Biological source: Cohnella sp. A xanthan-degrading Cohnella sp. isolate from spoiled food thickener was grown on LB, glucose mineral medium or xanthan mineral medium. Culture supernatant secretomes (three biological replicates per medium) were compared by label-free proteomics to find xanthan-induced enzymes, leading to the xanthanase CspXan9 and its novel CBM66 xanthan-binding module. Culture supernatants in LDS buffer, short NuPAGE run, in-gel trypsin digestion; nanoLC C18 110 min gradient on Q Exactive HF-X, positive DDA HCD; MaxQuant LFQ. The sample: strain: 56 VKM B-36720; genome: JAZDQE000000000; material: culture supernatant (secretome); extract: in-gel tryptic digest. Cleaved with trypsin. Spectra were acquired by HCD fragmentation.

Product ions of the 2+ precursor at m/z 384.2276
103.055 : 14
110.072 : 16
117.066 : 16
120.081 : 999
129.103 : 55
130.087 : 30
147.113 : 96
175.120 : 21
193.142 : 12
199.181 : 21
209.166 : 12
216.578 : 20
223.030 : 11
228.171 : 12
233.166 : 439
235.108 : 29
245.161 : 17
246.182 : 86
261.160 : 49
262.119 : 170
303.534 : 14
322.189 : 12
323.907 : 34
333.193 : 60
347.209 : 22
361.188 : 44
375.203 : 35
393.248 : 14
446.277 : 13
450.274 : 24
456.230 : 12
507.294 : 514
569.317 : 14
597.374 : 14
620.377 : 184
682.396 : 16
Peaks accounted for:
- y1 +K, 147.113
- y2 +V, 246.182
- y3 +F, 393.248
- y4 +G, 450.274
- y5 +G, 507.294
- y6 +L, 620.377
- b2 +FL, 261.160
- b4 +GG, 375.203
- y1-18, 129.103
- y1-17, 130.087
- y2-18, 228.171
- a2, 233.166
- a4, 347.209
- internal GGF, 262.119
- internal GGFV, 361.188
- immonium F, 120.081
Best match: FLGGFVK
Certainty: almost certain, 99%
Mods: none; Calculated monoisotopic mass: 766.4378 Da; Mass error: +3.8 ppm; Share of listed intensity explained: 88%; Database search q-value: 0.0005; Protein: Stage V sporulation protein SpoVM (spoVM, A0ABT6TKS0); Order not shown by the fragments: none